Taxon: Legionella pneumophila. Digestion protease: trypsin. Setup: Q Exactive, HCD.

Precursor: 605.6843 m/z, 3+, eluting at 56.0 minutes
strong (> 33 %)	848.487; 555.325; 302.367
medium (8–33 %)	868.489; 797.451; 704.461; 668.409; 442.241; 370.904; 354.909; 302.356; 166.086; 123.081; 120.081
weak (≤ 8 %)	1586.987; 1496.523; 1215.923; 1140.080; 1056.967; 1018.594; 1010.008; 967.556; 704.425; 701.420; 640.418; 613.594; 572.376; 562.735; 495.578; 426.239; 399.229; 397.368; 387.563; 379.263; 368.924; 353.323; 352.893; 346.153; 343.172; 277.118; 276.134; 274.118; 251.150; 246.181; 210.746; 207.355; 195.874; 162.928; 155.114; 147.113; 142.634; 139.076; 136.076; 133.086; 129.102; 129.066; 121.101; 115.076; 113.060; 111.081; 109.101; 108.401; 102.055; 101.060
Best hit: RADVIIEAVFENLVVK
Probability: 0.99
Runners-up: none in contention
Theoretical neutral mass: 1814.0302 Da; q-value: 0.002; Source protein: enoyl-CoA hydratase (JBJ86_02880, A0AAN5PHH2); Position in protein: 382-397
Assignments:
147.113: y1
246.181: y2
572.376: y5
701.420: y6
848.487: y7
1018.594: y9
343.172: b3
442.241: b4
555.325: b5
668.409: b6
797.451: b7
399.229: b7 2+
868.489: b8
967.556: b9
129.102: y1-H2O
640.418: a6
102.055: immonium E
120.081: immonium F